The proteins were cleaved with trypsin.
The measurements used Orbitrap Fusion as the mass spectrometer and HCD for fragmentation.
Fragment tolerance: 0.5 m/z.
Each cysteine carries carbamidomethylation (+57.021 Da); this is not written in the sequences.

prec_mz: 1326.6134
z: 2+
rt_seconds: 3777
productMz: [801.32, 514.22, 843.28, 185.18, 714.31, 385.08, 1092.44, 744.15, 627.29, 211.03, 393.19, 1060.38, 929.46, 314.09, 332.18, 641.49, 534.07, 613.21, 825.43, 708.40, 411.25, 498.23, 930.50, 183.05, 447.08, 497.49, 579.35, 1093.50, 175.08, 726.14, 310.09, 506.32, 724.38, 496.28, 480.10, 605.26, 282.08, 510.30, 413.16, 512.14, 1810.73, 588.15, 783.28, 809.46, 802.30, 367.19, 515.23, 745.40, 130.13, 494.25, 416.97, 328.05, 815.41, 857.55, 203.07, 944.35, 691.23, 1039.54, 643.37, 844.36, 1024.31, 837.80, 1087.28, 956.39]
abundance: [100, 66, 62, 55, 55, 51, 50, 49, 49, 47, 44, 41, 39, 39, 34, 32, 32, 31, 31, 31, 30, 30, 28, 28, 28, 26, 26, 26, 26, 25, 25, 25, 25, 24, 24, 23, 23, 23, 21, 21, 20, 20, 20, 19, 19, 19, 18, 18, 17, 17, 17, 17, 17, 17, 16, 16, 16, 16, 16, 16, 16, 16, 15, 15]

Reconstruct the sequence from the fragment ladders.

The precursor's neutral mass is 2651.212 Da, given m/z 1326.6134 and charge 2+.

Start at 19.018 (water plus a proton) and follow the y series from the C-terminus:
y(n) 185.18: +166.16 = residues not identified by this step
y(n) 314.09: +128.91 = E
y(n) 385.08: +70.99 = A
y(n) 514.22: +129.14 = E
y(n) 627.29: +113.07 = L/I
y(n) 714.31: +87.02 = S
y(n) 801.32: +87.01 = S
y(n) 929.46: +128.14 = K/Q
y(n) 1092.44: +162.98 = Y
How far from the last y ion to MH+? 1559.78 = residues not identified by this step

b series, N-terminal residue first, counted from a proton (1.007):
b2 203.07: +202.06 = tentatively A + M, or D + S, or T + T, order unknown
b3 332.18: +129.11 = E
b4 447.08: +114.90 = D
b5 534.07: +86.99 = S
b7 744.15: +210.08 = tentatively L/I + P, order unknown
b8 843.28: +99.13 = V
b9 944.35: +101.07 = T

Joining the ladders at b 944.35 and y 1092.44: 616.44 = residues not identified by this step

Putting the steps together: [gap 202.06]EDS[gap 210.08]VT[gap 616.44]Y(K/Q)SSLEAE[gap 166.16]. This is not a full sequence. Any L could be I.

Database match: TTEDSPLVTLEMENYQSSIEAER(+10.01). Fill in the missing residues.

The gap of 202.06 is TT, calculated 202.095.
The gap of 210.08 is PL, calculated 210.137.
The gap of 616.44 is LEMEN, calculated 616.253.
The gap of 166.16 is R(+10.01), calculated 166.109.
Calculated mass 2651.215 Da; observed 2651.212 Da.

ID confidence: 0.99
Interpreted peaks: {"175.08": "a2", "185.18": "y1", "203.07": "b2", "314.09": "y2", "332.18": "b3", "367.19": "y3-H2O", "385.08": "y3", "447.08": "b4", "514.22": "y4", "515.23": "y4 iso1", "534.07": "b5", "613.21": "b6-H2O", "627.29": "y5", "714.31": "y6", "726.14": "b7-H2O", "744.15": "b7", "783.28": "y7-H2O", "801.32": "y7", "802.30": "y7 iso1", "815.41": "a8", "843.28": "b8", "844.36": "b8 iso1", "929.46": "y8", "930.50": "y8 iso1", "944.35": "b9", "1039.54": "b10-H2O", "1060.38": "y18²⁺", "1092.44": "y9", "1093.50": "y9 iso1"}